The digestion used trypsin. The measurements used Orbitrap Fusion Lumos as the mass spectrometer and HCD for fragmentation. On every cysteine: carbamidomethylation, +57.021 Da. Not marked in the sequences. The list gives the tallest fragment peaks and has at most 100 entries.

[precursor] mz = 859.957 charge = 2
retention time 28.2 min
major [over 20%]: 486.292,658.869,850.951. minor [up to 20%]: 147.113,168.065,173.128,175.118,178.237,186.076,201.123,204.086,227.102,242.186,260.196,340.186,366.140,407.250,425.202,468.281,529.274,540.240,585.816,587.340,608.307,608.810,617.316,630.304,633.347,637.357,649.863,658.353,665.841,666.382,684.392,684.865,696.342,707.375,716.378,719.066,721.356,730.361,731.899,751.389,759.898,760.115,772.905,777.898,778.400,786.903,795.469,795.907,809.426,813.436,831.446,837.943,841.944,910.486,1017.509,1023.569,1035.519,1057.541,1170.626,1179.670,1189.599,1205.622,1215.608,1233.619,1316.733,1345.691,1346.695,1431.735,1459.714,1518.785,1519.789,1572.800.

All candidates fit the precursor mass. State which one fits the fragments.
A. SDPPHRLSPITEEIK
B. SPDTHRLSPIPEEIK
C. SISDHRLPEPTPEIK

SISDHRLPEPTPEIK, option C. Count the b and y ions that match: 7 for A, 7 for B and 26 for C.

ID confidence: 0.99
What each peak is:
147.113 → y_1
173.128 → a_2
201.123 → b_2
227.102 → internal-PE
242.186 → y_2-H2O
260.196 → y_2
340.186 → internal-LPE
407.250 → internal-HRL
425.202 → internal-PEPT
468.281 → y_4-H2O
486.292 → y_4
540.240 → b_5
587.340 → y_5
608.307 → b_11-H2O++
608.810 → b_11-H2O++ 13C
617.316 → b_11++
649.863 → y_11-H2O++
658.869 → y_11++
665.841 → b_12++
666.382 → y_6-H2O
684.392 → y_6
696.342 → b_6
707.375 → y_12-H2O++
716.378 → y_12++
721.356 → b_13-H2O++
730.361 → b_13++
751.389 → y_13-NH3++
759.898 → y_13++
777.898 → b_14-H2O++
778.400 → b_14-H2O++ 13C
786.903 → b_14++
809.426 → b_7
813.436 → y_7
850.951 → precursor-H2O++
910.486 → y_8
1017.509 → b_9-H2O
1023.569 → y_9
1035.519 → b_9
1179.670 → y_10
1205.622 → a_11
1215.608 → b_11-H2O
1233.619 → b_11
1316.733 → y_11
1459.714 → b_13
1518.785 → y_13
1519.789 → y_13 13C
1572.800 → b_14